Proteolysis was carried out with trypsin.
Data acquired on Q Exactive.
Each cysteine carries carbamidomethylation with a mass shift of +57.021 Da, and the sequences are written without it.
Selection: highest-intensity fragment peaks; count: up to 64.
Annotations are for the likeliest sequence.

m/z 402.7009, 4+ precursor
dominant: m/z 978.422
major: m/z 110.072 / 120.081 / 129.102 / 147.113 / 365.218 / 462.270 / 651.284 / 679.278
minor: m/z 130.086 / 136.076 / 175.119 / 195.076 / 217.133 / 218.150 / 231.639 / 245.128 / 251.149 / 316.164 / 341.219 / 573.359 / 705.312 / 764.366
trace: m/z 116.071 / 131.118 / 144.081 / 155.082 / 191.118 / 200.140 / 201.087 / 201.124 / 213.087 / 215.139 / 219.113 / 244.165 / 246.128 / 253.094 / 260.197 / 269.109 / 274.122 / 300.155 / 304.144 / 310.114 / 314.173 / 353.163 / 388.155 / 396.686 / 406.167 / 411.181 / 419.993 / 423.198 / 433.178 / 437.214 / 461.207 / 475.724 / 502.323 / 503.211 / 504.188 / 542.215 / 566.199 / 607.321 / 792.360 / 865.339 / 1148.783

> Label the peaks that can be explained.
| m/z | ion |
|---|---|
| 110.072 | H immonium |
| 120.081 | F immonium |
| 129.102 | y1-H2O |
| 130.086 | y1-NH3 |
| 147.113 | y1 |
| 155.082 | internal-GP |
| 191.118 | internal-FA-CO |
| 200.140 | y2-H2O |
| 201.124 | y2-NH3 |
| 217.133 | internal-PF-CO |
| 218.150 | y2 |
| 219.113 | internal-FA |
| 231.639 | y4++ |
| 245.128 | internal-PF |
| 246.128 | a2 |
| 251.149 | internal-HL |
| 269.109 | internal-HM |
| 274.122 | b2 |
| 300.155 | y11++++ |
| 316.164 | internal-APF |
| 365.218 | y3 |
| 396.686 | b6++ |
| 406.167 | internal-HMH |
| 411.181 | b3 |
| 437.214 | internal-HLEG |
| 461.207 | b7++ |
| 462.270 | y4 |
| 542.215 | b4 |
| 566.199 | internal-CHMH |
| 651.284 | a5 |
| 679.278 | b5 |
| 764.366 | a6 |
| 792.360 | b6 |
| 978.422 | b8 |

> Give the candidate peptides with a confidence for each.
LCHMHLEGPAPFAK [99%]